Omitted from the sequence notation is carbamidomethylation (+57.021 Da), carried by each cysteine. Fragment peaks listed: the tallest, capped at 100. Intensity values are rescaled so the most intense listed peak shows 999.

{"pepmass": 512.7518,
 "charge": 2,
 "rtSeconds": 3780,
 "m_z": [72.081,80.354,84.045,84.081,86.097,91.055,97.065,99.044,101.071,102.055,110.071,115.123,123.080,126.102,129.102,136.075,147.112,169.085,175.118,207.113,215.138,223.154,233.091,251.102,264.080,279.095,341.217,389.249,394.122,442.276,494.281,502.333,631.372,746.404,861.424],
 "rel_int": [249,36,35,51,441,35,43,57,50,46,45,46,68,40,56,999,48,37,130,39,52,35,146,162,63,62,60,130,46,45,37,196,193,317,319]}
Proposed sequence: YDDEITLR
Conf.: very strong
Modifications: none; Precursor mass error: +1.7 ppm; Intensity explained: 71%; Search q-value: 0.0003; Source protein: Uncharacterized protein (CHLRE_05g240850v5, A8J841); Organism: Chlamydomonas reinhardtii; Observed mass: 1023.489 Da
Peaks accounted for: 84.045 [imm(E-H2O)] | 86.097 [imm(L/I)] | 102.055 [imm(E)] | 136.075 [imm(Y)] | 175.118 [y1+] | 215.138 [int IT] | 251.102 [a2+] | 279.095 [b2+] | 389.249 [y3+] | 394.122 [b3+] | 502.333 [y4+] | 631.372 [y5+] | 746.404 [y6+] | 861.424 [y7+]

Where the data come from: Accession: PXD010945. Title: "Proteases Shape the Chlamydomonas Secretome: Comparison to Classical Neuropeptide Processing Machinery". Sample organism: Chlamydomonas reinhardtii. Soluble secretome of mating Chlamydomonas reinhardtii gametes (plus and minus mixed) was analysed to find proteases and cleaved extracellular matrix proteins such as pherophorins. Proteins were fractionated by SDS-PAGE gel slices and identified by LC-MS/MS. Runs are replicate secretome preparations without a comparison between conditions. Sample conditions: material: soluble secretome of mating gametes; extract: SDS-PAGE gel slice, tryptic digest. Proteins were proteolysed with trypsin. Tandem mass spectra were obtained on Orbitrap Fusion.